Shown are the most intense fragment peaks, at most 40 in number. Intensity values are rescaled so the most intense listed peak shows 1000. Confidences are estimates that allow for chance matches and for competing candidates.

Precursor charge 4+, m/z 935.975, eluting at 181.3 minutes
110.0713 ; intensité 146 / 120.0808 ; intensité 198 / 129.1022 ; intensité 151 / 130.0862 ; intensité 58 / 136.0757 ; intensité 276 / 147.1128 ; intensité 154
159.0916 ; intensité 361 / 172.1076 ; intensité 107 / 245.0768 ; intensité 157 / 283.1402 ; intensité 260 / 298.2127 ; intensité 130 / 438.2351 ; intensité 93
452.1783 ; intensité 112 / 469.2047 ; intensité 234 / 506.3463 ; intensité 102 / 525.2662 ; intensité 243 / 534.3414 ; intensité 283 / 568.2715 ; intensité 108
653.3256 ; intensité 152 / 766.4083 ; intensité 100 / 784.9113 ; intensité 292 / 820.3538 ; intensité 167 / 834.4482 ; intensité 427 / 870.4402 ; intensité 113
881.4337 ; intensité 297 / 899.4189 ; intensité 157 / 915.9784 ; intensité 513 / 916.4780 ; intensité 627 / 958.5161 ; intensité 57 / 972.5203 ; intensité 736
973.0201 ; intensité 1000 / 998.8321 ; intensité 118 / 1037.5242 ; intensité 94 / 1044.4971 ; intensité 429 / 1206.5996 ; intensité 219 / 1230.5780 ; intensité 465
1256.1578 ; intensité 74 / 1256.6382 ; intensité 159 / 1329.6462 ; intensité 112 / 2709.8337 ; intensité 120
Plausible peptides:
#1 ALLVHPVSDSGAHGVQVYLPGQGEVWYDIQSYQK	high, 90%
Bond coverage: 15 of 33
Protein match: Neutral alpha-glucosidase AB (GANAB, Q14697)
Residues: 751-784
Taxon: Homo sapiens
Order not fixed by the main ion series: A1-L3, V4-H5, P6-Q16, P20-E24, Y32-Q33
Assignments: imm. H 110.0713; y1-H2O 129.1022; y1-NH3 130.0862; imm. Y 136.0757; y1 147.1128; imm. W 159.0916; PGQ internal 283.1402; b3 298.2127; y3 438.2351; PGQGE internal 469.2047; a5 506.3463; y4 525.2662; b5 534.3414; PGQGEV internal 568.2715; y5 653.3256; y6 766.4083; b16^2+ 784.9113; b17^2+ 834.4482; y7 881.4337; y15^2+ 899.4189; b18^2+ 915.9784; b18^2+ isotope 916.4780; b19^2+ 972.5203; b19^2+ isotope 973.0201; y8 1044.4971; y9 1230.5780; b25^2+ 1256.1578; y10 1329.6462

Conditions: Sample species: Homo sapiens. Conditions of this sample: method: Q Exactive, LC-MS/MS. Fragmentation type: HCD.